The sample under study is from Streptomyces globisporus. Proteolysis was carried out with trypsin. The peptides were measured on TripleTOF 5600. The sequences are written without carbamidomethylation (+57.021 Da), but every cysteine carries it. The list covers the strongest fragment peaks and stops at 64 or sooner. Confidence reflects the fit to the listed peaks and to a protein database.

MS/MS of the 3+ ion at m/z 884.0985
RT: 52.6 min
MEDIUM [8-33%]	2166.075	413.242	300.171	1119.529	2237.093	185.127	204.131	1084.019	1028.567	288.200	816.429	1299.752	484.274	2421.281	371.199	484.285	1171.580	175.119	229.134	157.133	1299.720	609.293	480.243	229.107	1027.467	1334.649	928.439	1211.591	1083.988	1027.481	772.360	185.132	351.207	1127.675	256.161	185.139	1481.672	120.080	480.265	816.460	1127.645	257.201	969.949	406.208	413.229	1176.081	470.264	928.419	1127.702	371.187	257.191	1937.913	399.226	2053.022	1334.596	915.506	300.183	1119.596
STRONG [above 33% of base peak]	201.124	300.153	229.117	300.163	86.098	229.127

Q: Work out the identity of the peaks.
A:
y_2+ +GK	204.13
y_4+ +FE	480.24
y_5+ +E	609.29
y_6+ +Y	772.36
y_8+ +GV	928.44
y_10+ +KD	1171.58
y_11+ +Y	1334.65
y_12+ +F	1481.67
y_17++	969.95
y_18++ +D	1027.47
y_19++ +L	1084.02
y_20++ +A	1119.53
y_21++ +L	1176.08
y_22++ +A	1211.59
b_2+ +DI	229.12
b_3+ +A	300.15
b_4+ +L	413.24
b_5+ +A	484.27
a_2+	201.12
internal IA-CO	157.13
internal IA	185.13
Imm-L/I	86.10
Imm-F	120.08

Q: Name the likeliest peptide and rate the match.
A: DIALALDVAASEFYKDGVYEFEGK
Probability correct: 99%

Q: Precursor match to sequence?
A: Calculated m/z: 884.1023; error: -4.3 ppm.

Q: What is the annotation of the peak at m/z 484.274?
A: m/z 484.274 is b_5+: the first 5 residues (DIALA), charge 1+.

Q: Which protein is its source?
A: Enolase (eno, A0A423V6L4), residues 236 to 259.

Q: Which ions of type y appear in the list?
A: y2, y4, y5, y6, y8, y10, y11, y12, y17, y18, y19, y20, y21 and y22.